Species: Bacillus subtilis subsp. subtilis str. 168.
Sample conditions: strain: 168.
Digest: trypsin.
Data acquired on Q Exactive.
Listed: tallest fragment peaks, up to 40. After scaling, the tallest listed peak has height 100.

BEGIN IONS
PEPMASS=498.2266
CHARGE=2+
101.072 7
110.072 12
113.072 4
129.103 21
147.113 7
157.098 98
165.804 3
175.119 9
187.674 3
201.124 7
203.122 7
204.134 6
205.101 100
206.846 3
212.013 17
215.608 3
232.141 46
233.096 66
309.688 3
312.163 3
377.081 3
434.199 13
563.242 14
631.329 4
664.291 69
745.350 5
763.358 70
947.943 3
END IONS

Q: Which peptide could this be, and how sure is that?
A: TMVTESDGR
Reliability: near certain, 99%

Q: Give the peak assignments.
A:
175.119: y1 +R
232.141: y2 +G
434.199: y4 +SD
563.242: y5 +E
664.291: y6 +T
763.358: y7 +V
233.096: b2 +TM
745.350: y7-H2O
205.101: a2
201.124: internal-VT

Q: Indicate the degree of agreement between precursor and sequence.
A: The calculated m/z equals 498.2268; accordingly, the error equals -0.3 ppm.

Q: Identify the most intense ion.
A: The identity of the m/z 205.101 peak is a2: the first 2 residues (TM), charge 1+, minus CO.

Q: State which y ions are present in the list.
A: y1, y2, y4, y5, y6 and y7.